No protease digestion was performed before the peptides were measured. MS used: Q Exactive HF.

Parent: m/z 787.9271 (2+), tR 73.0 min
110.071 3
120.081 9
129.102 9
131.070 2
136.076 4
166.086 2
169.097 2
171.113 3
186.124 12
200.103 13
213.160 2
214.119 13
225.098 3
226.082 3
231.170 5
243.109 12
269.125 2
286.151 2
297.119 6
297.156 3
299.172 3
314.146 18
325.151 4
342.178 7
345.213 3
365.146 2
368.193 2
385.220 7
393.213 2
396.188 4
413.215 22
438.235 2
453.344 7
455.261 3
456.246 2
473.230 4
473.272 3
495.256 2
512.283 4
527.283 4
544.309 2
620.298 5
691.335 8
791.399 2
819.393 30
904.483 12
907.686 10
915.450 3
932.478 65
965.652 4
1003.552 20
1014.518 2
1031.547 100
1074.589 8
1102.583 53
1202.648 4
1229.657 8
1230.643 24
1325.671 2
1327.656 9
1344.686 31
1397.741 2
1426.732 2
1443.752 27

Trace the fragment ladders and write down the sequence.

With m/z 787.9271 and charge 2+, the precursor has a neutral mass of 1573.840 Da.

Beginning at water plus a proton (19.018), read the y ions from the C-terminus:
y2 231.170: +212.152 = a mass that would fit L/I + V
y3 345.213: +114.043 = N
y4 473.272: +128.059 = Q
y5 544.309: +71.037 = A
How far from the last y ion to MH+? 1030.54 = a gap (residues unknown)

b series, read from the N-terminus, beginning at a proton (1.007):
b ion 473.230: +472.223 = a gap (residues unknown)
b ion 620.298: +147.068 = F
b ion 691.335: +71.037 = A
b ion 819.393: +128.058 = Q
b ion 932.478: +113.085 = L/I
b ion 1031.547: +99.069 = V
b ion 1102.583: +71.036 = A
b ion 1230.643: +128.060 = Q
b ion 1344.686: +114.043 = N
b ion 1443.752: +99.066 = V
From: last b ion; to: whole peptide (MH+ - H2O); difference: 113.08 = L/I

Partial sequence: <gap 472.223>FAQLVAQNVL. Mass does not tell L from I, so L stands for either.

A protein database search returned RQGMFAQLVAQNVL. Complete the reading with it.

472.223 = RQGM (calculated 472.222)
Its calculated mass is 1573.840 Da, and the precursor gives 1573.840.

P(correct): 99%
Peaks accounted for: {"120.081": "F immonium", "171.113": "internal VA", "186.124": "internal NV-CO", "200.103": "internal AQ", "213.160": "y2-H2O", "214.119": "internal NV", "231.170": "y2", "243.109": "internal QN", "299.172": "internal VAQ", "314.146": "internal AQN", "342.178": "internal QNV", "345.213": "y3", "413.215": "internal VAQN", "455.261": "y4-H2O", "456.246": "y4-NH3", "473.230": "b4", "473.272": "y4", "527.283": "y5-NH3", "544.309": "y5", "620.298": "b5", "691.335": "b6", "791.399": "a7", "819.393": "b7", "904.483": "a8", "915.450": "b8-NH3", "932.478": "b8", "1003.552": "a9", "1014.518": "b9-NH3", "1031.547": "b9", "1074.589": "a10", "1102.583": "b10", "1202.648": "a11", "1230.643": "b11", "1327.656": "b12-NH3", "1344.686": "b12", "1426.732": "b13-NH3", "1443.752": "b13"}